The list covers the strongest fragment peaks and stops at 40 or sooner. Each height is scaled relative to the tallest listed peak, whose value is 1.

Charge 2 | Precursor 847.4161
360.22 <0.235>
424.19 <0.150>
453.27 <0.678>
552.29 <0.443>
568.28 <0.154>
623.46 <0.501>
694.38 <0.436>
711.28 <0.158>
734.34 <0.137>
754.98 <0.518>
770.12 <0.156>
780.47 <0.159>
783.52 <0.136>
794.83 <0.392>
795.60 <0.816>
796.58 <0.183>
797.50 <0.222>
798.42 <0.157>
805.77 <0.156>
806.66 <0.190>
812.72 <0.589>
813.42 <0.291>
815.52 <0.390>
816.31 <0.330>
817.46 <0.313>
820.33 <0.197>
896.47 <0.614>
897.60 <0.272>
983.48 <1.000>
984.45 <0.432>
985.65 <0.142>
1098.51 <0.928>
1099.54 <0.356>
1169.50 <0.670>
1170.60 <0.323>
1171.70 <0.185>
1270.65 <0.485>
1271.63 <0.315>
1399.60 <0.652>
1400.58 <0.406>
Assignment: FM(+15.99)ETADSTTAAVLQGK(+8.01)
Estimated probability: 0.99
Precursor mass error: +3.3 ppm | Matched intensity: 67% | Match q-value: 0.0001 | Residues whose order the peaks leave open: F1-M2, L13-K16
Fragment ions:
y10: 983.48
y11: 1098.51
y8: 795.60
y4: 453.27
y12: 1169.50
y14: 1399.60
y9: 896.47
y6: 623.46
y13: 1270.65
y5: 552.29
y7: 694.38
y10 isotope: 984.45
y14 isotope: 1400.58
y11 isotope: 1099.54
y12 isotope: 1170.60
y13 isotope: 1271.63
y9 isotope: 897.60
y8 isotope: 796.58
b6: 711.28
a5: 568.28
b3: 424.19

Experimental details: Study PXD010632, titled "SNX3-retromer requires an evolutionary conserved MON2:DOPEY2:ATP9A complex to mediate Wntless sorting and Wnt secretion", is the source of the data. The sample originates from Homo sapiens. Recorded for this sample: strain: RPE-1; material: cell lysate; extract: GFP nanotrap immunoprecipitation; silac channels: GFP (light), GFP-SNX3 (medium), GFP-SNX12 (heavy). Proteolytic enzyme: trypsin. Instrument: LTQ Orbitrap Velos, CID. Fragment masses are of low resolution, good to about 0.5 m/z.